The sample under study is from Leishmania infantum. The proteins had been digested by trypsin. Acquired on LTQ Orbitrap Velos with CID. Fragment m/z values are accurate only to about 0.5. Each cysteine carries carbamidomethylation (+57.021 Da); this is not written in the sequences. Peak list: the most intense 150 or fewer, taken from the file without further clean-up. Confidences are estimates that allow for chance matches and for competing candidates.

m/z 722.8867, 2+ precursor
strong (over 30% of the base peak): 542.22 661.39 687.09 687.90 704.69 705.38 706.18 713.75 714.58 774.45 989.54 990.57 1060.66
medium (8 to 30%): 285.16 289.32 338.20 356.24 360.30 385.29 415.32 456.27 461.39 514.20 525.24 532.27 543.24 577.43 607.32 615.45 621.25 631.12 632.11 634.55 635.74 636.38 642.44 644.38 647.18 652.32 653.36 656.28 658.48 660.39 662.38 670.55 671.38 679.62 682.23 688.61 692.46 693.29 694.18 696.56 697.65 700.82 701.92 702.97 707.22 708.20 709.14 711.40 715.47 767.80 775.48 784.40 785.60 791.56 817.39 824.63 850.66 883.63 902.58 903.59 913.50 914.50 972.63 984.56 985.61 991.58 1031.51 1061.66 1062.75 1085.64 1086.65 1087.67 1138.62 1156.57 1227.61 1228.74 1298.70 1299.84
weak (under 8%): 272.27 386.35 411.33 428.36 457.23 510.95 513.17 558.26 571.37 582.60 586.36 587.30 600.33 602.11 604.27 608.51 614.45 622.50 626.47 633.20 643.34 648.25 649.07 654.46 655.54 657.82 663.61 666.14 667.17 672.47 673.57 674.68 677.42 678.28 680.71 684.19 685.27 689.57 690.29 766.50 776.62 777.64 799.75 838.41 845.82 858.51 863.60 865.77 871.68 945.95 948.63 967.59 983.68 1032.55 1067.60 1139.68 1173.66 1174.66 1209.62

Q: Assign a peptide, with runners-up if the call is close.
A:
- AAELASQLEATAAAK, probability 99%

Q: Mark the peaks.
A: 289.32 [y3], 360.30 [y4], 461.39 [y5], 532.27 [y6], 661.39 [y7], 774.45 [y8], 902.58 [y9], 989.54 [y10], 1060.66 [y11], 1173.66 [y12], 385.29 [b4], 456.27 [b5], 671.38 [b7], 784.40 [b8], 913.50 [b9], 984.56 [b10], 1085.64 [b11], 1156.57 [b12], 1227.61 [b13], 1298.70 [b14], 644.38 [y7-NH3], 525.24 [b6-H2O], 766.50 [b8-H2O], 967.59 [b10-NH3], 1067.60 [b11-H2O], 1138.62 [b12-H2O], 1209.62 [b13-H2O], 428.36 [a5], 713.75 [prec-H2O++], 457.23 [b5 isotope], 662.38 [y7 isotope], 672.47 [b7 isotope], 775.48 [y8 isotope], 785.60 [b8 isotope], 914.50 [b9 isotope], 985.61 [b10 isotope], 990.57 [y10 isotope], 1061.66 [y11 isotope], 1086.65 [b11 isotope], 1228.74 [b13 isotope], 1299.84 [b14 isotope]

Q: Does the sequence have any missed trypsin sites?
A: No site was missed.